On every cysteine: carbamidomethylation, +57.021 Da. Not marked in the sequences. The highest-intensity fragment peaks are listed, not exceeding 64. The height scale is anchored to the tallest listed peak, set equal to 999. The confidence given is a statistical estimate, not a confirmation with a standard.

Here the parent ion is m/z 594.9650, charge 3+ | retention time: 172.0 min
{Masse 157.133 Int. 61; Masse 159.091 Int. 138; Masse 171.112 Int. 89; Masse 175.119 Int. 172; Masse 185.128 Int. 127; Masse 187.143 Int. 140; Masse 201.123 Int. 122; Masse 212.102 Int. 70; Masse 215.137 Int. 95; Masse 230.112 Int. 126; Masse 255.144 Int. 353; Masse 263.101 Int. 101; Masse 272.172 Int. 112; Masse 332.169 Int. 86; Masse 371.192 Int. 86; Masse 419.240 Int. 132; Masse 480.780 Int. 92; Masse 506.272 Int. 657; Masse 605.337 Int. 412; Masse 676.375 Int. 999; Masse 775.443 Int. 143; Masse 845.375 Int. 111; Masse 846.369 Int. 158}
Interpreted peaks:
175.119	y1 +R
272.172	y2 +P
419.240	y3 +F
506.272	y4 +S
605.337	y5 +V
676.375	y6 +A
775.443	y7 +V
185.128	b2 +LA
371.192	b4 +AD
845.375	b8
255.144	y2-17
157.133	a2
171.112	int VA
Candidate peptides:
1. LAADMDLDYVAVSFPR, 0.99
Mods: none | Formula: C80H123N19O25S | Precursor mass error: +4.1 ppm | Backbone bonds with an ion: 10 of 15 | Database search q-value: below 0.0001 | Organism: Pseudomonas aeruginosa | Precursor neutral mass: 1781.873 Da

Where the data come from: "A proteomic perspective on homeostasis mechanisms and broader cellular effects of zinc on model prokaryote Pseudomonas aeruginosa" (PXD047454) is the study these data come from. The sample derives from Pseudomonas aeruginosa PAO1. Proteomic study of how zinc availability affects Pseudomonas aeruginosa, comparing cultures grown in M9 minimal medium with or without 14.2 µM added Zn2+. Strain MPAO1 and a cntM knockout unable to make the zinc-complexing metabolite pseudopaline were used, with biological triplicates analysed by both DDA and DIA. Sample conditions: material: cells; medium: M9 minimal medium; time: 16 h (mid-log phase). Protein cleavage by trypsin. Mass spectrometer: Q Exactive.